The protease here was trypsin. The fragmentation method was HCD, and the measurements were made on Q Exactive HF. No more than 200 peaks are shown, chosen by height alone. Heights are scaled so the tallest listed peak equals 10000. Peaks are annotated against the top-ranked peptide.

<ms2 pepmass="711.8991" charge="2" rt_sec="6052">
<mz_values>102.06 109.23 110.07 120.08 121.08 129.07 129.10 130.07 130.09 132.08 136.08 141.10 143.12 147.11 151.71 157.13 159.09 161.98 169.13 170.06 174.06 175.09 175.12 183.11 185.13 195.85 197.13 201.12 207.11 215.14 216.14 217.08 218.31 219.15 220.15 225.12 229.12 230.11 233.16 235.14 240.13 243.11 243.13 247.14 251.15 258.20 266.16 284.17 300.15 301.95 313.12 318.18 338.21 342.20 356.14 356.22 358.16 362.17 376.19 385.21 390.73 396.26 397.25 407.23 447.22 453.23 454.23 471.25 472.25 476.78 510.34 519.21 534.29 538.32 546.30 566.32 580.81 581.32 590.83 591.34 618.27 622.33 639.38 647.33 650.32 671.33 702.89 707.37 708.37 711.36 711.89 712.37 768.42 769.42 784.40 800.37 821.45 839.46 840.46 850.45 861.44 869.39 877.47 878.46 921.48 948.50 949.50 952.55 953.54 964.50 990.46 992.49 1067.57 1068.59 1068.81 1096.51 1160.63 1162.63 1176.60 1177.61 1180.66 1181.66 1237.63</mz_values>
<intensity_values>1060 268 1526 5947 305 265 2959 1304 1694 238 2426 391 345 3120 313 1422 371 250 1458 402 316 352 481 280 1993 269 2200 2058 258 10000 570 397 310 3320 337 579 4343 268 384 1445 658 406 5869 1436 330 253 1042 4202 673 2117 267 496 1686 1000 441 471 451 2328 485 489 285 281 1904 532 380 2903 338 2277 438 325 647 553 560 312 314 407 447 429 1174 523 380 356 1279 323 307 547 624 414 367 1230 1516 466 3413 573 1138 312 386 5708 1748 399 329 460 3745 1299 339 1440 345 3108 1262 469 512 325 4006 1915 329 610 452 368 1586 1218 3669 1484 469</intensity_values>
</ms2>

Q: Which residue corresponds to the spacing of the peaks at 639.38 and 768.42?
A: Observed 129.04, residue mass 129.04, matched to glutamate (E).

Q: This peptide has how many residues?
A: It has 12 residues.

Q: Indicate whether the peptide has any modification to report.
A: No, none to report.

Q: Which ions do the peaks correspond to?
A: 147.11 [y1] | 284.17 [y2] | 397.25 [y3] | 510.34 [y4] | 639.38 [y5] | 768.42 [y6] | 839.46 [y7] | 952.55 [y8] | 476.78 [y8++] | 1067.57 [y9] | 534.29 [y9++] | 1180.66 [y10] | 590.83 [y10++] | 243.13 [b2] | 356.22 [b3] | 471.25 [b4] | 784.40 [b7] | 129.10 [y1-H2O] | 130.09 [y1-NH3] | 266.16 [y2-H2O] | 821.45 [y7-H2O] | 1162.63 [y10-H2O] | 225.12 [b2-H2O] | 338.21 [b3-H2O] | 453.23 [b4-H2O] | 566.32 [b5-H2O] | 102.06 [a1] | 215.14 [a2] | 702.89 [prec-H2O++] | 157.13 [internal LA-CO] | 185.13 [internal LA] | 201.12 [internal LD-CO] | 229.12 [internal LD] | 251.15 [internal IH] | 300.15 [internal DLA] | 342.20 [internal ILD] | 110.07 [H immonium] | 216.14 [a2 isotope] | 454.23 [b4-H2O isotope] | 591.34 [y10++ isotope] | 769.42 [y6 isotope] | 840.46 [y7 isotope] | 1181.66 [y10 isotope]

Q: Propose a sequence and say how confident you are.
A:
1) EILDLAEEIIHK: 99%

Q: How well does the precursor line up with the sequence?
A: The m/z calculates to 711.8956, so the error is +5.0 ppm.